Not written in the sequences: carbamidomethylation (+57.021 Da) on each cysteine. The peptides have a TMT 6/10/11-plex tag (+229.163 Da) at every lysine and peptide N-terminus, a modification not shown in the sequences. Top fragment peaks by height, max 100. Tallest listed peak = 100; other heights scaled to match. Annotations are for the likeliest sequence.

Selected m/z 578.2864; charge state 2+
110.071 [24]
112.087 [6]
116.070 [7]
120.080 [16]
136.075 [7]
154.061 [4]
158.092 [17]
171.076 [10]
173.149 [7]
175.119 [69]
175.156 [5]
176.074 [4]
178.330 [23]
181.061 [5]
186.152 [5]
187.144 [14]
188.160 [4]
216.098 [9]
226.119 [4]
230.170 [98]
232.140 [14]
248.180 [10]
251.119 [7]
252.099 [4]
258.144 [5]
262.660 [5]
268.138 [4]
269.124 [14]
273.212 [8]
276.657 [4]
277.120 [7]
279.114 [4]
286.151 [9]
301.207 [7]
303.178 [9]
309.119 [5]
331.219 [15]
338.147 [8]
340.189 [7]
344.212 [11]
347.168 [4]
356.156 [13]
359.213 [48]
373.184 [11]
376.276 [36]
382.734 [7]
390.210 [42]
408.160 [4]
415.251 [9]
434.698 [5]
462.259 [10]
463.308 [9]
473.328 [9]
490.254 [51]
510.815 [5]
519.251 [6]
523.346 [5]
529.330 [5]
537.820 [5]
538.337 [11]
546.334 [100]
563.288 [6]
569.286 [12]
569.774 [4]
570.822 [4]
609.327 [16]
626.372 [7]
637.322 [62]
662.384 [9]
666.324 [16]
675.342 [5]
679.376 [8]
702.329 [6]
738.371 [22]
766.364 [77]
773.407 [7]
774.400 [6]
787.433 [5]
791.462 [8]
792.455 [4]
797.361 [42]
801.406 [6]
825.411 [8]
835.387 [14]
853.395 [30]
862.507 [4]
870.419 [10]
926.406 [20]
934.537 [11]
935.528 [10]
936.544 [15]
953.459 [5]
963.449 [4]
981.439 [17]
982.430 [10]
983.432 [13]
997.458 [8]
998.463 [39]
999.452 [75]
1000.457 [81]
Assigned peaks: y1 at 175.12 | y2 at 303.18 | y3 at 390.21 | y4 at 519.25 | y5 at 666.32 | y6 at 797.36 | b1 at 359.21 | b2 at 490.25 | b3 at 637.32 | b4 at 766.36 | b5 at 853.40 | y1-NH3 at 158.09 | y2-NH3 at 286.15 | y3-NH3 at 373.18 | b5-H2O at 835.39 | b6-H2O at 963.45 | a1 at 331.22 | a2 at 462.26 | a3 at 609.33 | a4 at 738.37 | precursor-H2O++ at 569.29 | precursor-NH3++ at 569.77 | internal-MFE at 408.16 | imm. R-NH3 at 112.09 | imm. F at 120.08 | tag ion at 230.17
Best match: EMFESQR
Certainty: firm, 99%
Runners-up: -
Mods: only the fixed ones; Elemental formula: C46[13C]4H79N12[15N]O16S; Intensity explained: 45%; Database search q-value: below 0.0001; From protein: Forkhead box protein C1 (FOXC1, Q12948); Location: 509-515; Neutral mass: 1154.558 Da

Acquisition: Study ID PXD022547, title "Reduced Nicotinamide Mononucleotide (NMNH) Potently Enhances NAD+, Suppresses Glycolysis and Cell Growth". Taxon: Homo sapiens. Sample conditions: material: cultured cells. Proteolysis was carried out with trypsin. Instrument and fragmentation method: Orbitrap Fusion Lumos, HCD.